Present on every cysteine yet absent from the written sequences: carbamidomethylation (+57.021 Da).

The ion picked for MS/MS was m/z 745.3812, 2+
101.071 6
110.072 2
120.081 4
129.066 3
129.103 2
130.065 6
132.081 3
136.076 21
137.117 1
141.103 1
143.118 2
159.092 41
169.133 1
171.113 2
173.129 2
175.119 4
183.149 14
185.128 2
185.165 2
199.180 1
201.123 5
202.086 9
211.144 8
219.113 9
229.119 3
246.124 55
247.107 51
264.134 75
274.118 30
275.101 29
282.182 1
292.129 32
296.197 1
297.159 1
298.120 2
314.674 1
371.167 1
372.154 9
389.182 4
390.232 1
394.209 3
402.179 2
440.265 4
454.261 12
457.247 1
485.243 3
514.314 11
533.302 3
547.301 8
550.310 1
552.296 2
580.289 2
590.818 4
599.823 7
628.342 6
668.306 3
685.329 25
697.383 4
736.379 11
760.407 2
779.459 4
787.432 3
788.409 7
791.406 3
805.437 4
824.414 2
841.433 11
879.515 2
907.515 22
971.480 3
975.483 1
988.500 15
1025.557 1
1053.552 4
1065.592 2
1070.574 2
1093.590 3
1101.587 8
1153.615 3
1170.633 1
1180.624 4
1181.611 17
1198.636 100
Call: QYPLFRPPAQWS [0.99]
Molecular formula: C72H100N18O17 | Explained intensity: 67% | Bond coverage: 7 of 11 | Protein match: Spondin-2 (SPON2, Q9BUD6) | Protein positions: 59-70 | Order not fixed by the main ion series: Q1-Y2, P7-A9, W11-S12
Fragment matches:
101.071 → a1
120.081 → immonium F
136.076 → immonium Y
159.092 → immonium W
183.149 → PL-CO internal
211.144 → PL internal
264.134 → a2
274.118 → b2-H2O
275.101 → b2-NH3
292.129 → b2
371.167 → b3-H2O
372.154 → b3-NH3
389.182 → b3
394.209 → PPAQ internal
402.179 → y3-H2O
485.243 → b4-NH3
514.314 → PLFR internal
580.289 → PPAQW internal
590.818 → b10-H2O++
599.823 → b10++
668.306 → y6-NH3
685.329 → y6
736.379 → precursor-H2O++
787.432 → b6-H2O
788.409 → b6-NH3
805.437 → b6
841.433 → y7
971.480 → y8-NH3
988.500 → y8
1053.552 → b9-NH3
1070.574 → b9
1101.587 → y9
1180.624 → b10-H2O
1181.611 → b10-NH3
1198.636 → b10

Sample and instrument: Sample species: Homo sapiens. Conditions of this sample: material: prostate tissue, formalin-fixed paraffin-embedded; method: Super-SILAC spike-in standard, SAX fractionation, Q Exactive; extract: whole cell protein extract, FASP digest. Precursors were fragmented using HCD.